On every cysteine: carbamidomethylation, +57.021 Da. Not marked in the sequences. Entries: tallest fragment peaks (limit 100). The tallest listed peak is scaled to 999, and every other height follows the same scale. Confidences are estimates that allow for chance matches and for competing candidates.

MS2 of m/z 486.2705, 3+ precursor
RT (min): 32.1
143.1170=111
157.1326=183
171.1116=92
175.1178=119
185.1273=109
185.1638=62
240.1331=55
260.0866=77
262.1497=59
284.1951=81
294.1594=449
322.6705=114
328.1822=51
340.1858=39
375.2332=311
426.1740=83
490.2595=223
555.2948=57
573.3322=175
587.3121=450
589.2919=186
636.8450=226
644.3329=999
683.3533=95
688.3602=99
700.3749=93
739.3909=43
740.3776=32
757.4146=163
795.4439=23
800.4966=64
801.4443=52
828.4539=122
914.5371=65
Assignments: internal LG-CO (143.1170), internal AL-CO (157.1326), internal LG (171.1116), y1 (175.1178), internal AL (185.1273), b2-NH3 (240.1331), y2 (262.1497), y5++ (294.1594), y6++ (322.6705), y3 (375.2332), y4 (490.2595), y5 (587.3121), y6 (644.3329), b6-NH3 (683.3533), b6 (700.3749), y7 (757.4146), b7-H2O (795.4439), y8 (828.4539)
Peptide matches:
1. QKMLQALGPDLSR, probability 99%
Formula: C62H109N19O19S | Theoretical neutral mass: 1455.7868 Da | Cleavages seen: 8 of 12 | Protein's organism: Mycolicibacterium smegmatis | Residues the ladder does not order: Q1-Q5

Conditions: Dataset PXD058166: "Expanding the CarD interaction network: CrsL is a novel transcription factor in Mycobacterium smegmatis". Sample source (organism): Mycolicibacterium smegmatis. Conditions of this sample: material: cells; genotype: CarD-FLAG; treatment: anhydrotetracycline induction; dose: 1 ng/mL anhydrotetracycline; time: stationary phase (24 h); medium: Middlebrook 7H9 with 0.2% glycerol and 0.05% Tween 80; extract: anti-FLAG immunoprecipitation eluate. Digestion protease: trypsin. Acquisition details: instrument Orbitrap Fusion Lumos, fragmentation HCD.